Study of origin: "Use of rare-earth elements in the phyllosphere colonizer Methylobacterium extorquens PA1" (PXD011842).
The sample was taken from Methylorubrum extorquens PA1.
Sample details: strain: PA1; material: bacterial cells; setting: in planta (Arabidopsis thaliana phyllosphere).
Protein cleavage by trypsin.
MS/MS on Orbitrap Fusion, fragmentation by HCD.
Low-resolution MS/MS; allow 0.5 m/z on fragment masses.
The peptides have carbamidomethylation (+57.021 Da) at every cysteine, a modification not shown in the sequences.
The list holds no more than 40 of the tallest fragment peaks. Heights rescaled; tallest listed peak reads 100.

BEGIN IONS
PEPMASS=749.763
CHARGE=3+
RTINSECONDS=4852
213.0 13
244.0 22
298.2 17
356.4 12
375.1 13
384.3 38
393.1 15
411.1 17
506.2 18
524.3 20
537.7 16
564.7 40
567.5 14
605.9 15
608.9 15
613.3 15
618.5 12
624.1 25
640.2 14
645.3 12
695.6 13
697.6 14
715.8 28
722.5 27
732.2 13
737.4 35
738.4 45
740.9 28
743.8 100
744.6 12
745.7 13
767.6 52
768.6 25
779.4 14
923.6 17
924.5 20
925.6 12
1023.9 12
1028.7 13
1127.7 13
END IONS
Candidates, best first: {"FKVQPDPASGVVVGVPEALLPK": "90%"}
Elemental formula: C105H171N25O29; Theoretical neutral mass: 2246.2675 Da; Explained intensity: 39%; Order not shown by the fragments: F1-V3, Q4-V12, G14-V15, P16-L20, P21-K22
Fragment matches:
precursor-H2O+++: 743.8
y7: 767.6
y7++: 384.3
b15++: 740.9
y7 M+1: 768.6
y2: 244.0
y5-NH3: 524.3
y9: 923.6
b12++: 613.3
b15-H2O++: 732.2
b3: 375.1